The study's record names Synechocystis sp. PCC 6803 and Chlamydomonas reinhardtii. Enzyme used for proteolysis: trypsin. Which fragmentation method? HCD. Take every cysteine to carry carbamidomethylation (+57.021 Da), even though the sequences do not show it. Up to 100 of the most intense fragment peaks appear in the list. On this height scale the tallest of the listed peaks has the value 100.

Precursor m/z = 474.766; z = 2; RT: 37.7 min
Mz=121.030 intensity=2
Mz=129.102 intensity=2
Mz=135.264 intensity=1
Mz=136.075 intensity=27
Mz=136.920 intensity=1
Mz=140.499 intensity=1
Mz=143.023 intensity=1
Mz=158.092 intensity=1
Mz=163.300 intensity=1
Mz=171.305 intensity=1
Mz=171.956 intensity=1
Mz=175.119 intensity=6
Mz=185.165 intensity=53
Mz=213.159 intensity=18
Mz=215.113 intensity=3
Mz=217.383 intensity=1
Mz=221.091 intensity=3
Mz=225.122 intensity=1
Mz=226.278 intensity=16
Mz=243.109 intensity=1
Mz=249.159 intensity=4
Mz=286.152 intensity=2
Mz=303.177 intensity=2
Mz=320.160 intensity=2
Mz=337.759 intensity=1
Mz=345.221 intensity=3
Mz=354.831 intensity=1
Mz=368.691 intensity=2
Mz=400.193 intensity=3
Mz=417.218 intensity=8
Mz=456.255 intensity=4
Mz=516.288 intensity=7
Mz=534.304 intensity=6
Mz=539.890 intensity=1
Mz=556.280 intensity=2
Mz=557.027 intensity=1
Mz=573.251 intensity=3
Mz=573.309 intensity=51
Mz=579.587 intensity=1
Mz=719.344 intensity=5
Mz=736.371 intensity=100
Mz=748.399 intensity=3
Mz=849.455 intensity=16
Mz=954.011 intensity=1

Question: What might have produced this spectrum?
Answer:
1) VLYGVNQR [near certain]

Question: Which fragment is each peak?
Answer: 136.075 is imm Y, 158.092 is y1-17, 175.119 is y1, 185.165 is a2, 213.159 is b2, 215.113 is internal-NQ-28, 221.091 is internal-YG, 243.109 is internal-NQ, 286.152 is y2-17, 303.177 is y2, 320.160 is internal-YGV, 368.691 is y6^2+, 400.193 is y3-17, 417.218 is y3, 516.288 is y4, 556.280 is y5-17, 573.309 is y5, 719.344 is y6-17, 736.371 is y6, 849.455 is y7